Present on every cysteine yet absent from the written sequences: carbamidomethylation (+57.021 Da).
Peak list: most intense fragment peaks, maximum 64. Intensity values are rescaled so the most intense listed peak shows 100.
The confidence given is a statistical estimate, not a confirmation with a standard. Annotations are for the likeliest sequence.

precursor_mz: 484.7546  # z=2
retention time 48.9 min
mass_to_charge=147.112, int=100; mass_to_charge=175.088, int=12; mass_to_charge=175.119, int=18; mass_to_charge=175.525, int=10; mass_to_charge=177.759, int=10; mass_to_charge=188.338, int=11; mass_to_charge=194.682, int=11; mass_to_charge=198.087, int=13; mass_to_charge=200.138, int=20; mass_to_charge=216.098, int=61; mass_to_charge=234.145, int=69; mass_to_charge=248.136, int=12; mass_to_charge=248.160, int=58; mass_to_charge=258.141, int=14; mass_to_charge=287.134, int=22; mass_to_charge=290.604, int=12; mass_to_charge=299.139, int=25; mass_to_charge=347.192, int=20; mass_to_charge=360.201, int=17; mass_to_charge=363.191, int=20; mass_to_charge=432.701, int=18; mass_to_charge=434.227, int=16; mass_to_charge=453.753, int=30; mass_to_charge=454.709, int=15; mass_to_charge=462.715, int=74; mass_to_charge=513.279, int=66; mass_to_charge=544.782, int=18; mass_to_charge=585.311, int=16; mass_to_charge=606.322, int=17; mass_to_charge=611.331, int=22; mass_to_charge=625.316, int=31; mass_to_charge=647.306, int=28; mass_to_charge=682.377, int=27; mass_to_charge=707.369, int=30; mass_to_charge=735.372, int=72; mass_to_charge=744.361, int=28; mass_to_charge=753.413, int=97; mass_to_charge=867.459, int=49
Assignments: none
Peptide call: unidentified

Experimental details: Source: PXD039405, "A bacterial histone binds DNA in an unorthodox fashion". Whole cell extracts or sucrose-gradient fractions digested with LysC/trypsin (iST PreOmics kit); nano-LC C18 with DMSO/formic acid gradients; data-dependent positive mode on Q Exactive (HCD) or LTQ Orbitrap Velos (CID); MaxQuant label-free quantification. Recorded for this sample: organism: Bdellovibrio bacteriovorus; material: cells; extract: whole cell extract; method: Q Exactive, HCD, 120 min gradient. Enzyme used for proteolysis: trypsin. The spectra were recorded with HCD fragmentation.